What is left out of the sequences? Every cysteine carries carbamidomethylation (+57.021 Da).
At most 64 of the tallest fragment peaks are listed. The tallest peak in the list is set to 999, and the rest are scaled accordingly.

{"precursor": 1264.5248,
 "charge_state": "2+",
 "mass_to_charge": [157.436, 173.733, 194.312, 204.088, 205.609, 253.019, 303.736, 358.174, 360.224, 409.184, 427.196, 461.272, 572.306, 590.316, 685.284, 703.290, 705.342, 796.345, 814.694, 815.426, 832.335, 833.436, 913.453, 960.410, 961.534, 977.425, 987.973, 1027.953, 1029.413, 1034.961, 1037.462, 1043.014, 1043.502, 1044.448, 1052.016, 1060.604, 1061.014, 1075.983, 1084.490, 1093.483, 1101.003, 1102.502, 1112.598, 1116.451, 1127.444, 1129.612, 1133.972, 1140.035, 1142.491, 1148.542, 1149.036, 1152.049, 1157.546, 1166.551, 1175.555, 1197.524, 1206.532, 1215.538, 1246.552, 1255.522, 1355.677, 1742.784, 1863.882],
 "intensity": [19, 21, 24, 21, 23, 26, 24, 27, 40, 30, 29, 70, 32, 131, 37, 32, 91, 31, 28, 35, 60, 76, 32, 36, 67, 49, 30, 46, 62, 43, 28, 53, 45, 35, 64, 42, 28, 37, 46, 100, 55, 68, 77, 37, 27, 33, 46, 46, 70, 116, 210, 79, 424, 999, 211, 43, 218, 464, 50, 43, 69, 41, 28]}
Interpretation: NDKSEEEQS[Phospho]SSS[Phospho]VKKDETNVK [less likely]; NDKSEEEQS[Phospho]SS[Phospho]SVKKDETNVK [less likely]; NDKSEEEQSS[Phospho]SS[Phospho]VKKDETNVK [less likely]; NDKSEEEQSSS[Phospho]S[Phospho]VKKDETNVK [less likely]
Observed mass: 2527.035 Da
Peak labels for the first candidate: 360.224 y(3), 461.272 y(4), 590.316 y(5), 705.342 y(6), 833.436 y(7), 961.534 y(8), 1060.604 y(9), 358.174 b(3), 703.290 b(6), 832.335 b(7), 572.306 y(5)-H2O, 815.426 y(7)-H2O, 1129.612 y(10)-H3PO4, 1101.003 y(19)-H3PO4++, 427.196 b(4)-H2O, 685.284 b(6)-H2O, 1029.413 b(9)-H3PO4, 1116.451 b(10)-H3PO4, 1142.491 b(20)-H3PO4++, 1215.538 prec-H3PO4++, 1255.522 prec-H2O++

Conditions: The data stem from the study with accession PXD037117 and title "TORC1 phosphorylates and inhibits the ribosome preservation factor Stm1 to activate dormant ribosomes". Species listed for the study: Saccharomyces cerevisiae and Homo sapiens. The sample: extract: phosphopeptides (Fe(III)-IMAC enrichment). Data were collected on Orbitrap Fusion Lumos.